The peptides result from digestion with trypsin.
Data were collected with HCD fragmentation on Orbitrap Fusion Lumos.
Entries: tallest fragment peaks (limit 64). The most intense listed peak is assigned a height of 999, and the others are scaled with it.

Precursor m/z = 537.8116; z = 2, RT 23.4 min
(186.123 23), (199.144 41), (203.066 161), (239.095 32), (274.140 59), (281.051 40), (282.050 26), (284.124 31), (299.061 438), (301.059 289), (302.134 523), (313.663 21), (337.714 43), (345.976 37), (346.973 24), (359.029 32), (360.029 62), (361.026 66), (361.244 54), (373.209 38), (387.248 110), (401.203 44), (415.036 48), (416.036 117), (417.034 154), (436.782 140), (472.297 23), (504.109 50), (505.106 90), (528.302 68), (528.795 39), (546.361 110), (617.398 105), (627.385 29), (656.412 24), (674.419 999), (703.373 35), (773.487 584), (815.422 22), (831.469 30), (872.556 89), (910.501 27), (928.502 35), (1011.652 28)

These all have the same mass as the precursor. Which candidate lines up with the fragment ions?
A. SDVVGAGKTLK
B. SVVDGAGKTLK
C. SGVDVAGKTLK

A fits best. In terms of matched b and y ions, the counts are 14 for A, 8 for B and 5 for C.

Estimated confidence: 99%
Assignments:
internal GK: 186.12
internal VV: 199.14
b(2): 203.07
a(3): 274.14
b(3)-H2O: 284.12
b(3): 302.13
y(7)++: 337.71
y(3): 361.24
a(4): 373.21
y(8)++: 387.25
b(4): 401.20
y(9)++: 436.78
y(5): 546.36
y(6): 617.40
y(7)-H2O: 656.41
y(7): 674.42
y(8): 773.49
b(9): 815.42
y(9): 872.56
b(10)-H2O: 910.50
b(10): 928.50